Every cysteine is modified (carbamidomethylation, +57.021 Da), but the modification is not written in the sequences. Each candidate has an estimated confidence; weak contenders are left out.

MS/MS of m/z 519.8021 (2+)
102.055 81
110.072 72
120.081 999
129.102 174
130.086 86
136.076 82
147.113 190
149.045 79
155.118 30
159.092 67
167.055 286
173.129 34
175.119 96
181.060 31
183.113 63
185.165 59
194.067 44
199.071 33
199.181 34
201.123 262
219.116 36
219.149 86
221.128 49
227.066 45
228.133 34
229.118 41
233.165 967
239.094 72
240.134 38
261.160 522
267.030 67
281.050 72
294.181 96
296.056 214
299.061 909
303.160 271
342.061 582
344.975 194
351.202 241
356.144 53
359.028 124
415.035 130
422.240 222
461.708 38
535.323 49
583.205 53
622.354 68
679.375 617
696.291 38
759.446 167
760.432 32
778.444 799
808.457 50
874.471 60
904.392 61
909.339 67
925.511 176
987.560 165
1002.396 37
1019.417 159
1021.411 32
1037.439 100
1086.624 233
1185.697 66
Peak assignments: 120.081 (imm(F)), 129.102 (y1-H2O), 130.086 (y1-NH3), 147.113 (y1), 173.129 (internal-SI-CO), 183.113 (internal-SI-H2O), 201.123 (internal-SI), 233.165 (a2), 261.160 (b2), 294.181 (y2), 351.202 (y3), 422.240 (y4), 535.323 (y5), 622.354 (y6), 679.375 (y7), 760.432 (y8-H2O), 778.444 (y8), 925.511 (y9)
Putative IDs:
#1 LFVGSIAGFK (confidence 0.99)
Chemical formula: C51H79N11O12 | Monoisotopic mass: 1037.5910 Da | Explained intensity: 51% | Cleavages seen: 9 of 9 | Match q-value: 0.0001 | Source protein: MKI67 FHA domain-interacting nucleolar phosphoprotein (nifk, Q8JIY8) | Position in protein: 130-139 | Taxon: Danio rerio | Precursor neutral mass: 1037.590 Da | Residues the ladder does not order: none

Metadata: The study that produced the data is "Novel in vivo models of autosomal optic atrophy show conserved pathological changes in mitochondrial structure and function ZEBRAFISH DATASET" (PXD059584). This sample is of Danio rerio origin. Sample details: material: larval heads. enzyme=trypsin. Mass spectrometer used: Q Exactive. Note that fragments of known charge are reported as if singly charged.